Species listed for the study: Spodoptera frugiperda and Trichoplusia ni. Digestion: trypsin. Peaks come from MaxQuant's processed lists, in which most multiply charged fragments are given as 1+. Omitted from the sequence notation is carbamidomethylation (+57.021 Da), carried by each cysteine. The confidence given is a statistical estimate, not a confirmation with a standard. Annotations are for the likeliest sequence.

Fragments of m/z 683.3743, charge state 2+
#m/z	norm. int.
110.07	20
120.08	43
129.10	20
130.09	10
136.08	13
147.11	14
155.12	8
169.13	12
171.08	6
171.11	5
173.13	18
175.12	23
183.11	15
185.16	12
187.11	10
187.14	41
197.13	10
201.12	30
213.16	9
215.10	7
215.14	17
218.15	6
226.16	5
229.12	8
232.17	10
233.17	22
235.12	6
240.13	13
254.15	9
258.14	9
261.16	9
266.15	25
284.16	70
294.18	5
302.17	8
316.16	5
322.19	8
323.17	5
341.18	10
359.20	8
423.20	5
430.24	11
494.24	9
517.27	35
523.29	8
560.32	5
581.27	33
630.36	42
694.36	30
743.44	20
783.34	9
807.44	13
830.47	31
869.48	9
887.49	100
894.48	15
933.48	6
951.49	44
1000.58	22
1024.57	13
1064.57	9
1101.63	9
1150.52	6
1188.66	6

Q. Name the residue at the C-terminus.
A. Arginine, symbol R.

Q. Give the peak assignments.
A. {"175.12": "y1 +R", "423.20": "y3 +TM[Oxidation]", "494.24": "y4 +A", "581.27": "y5 +S", "694.36": "y6 +L", "807.44": "y7 +L", "894.48": "y8 +S", "951.49": "y9 +G", "1064.57": "y10 +L", "201.12": "b2 +LS", "302.17": "b3 +T", "430.24": "y4-CH4SO", "517.27": "y5-CH4SO", "630.36": "y6-CH4SO", "743.44": "y7-CH4SO", "830.47": "y8-CH4SO", "887.49": "y9-CH4SO", "933.48": "y9-H2O", "1000.58": "y10-CH4SO", "1101.63": "y11-CH4SO", "1188.66": "y12-CH4SO", "183.11": "b2-H2O", "284.16": "b3-H2O", "173.13": "a2", "240.13": "int. LGS-H2O", "258.14": "int. LGS"}

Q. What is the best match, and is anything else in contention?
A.
1. LSTLGSLLSATM[Oxidation]R [confident, 99%]

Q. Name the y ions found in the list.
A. y1, y3, y4, y5, y6, y7, y8, y9 and y10.

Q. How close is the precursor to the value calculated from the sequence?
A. The m/z calculates to 683.3740, so the error is +0.5 ppm.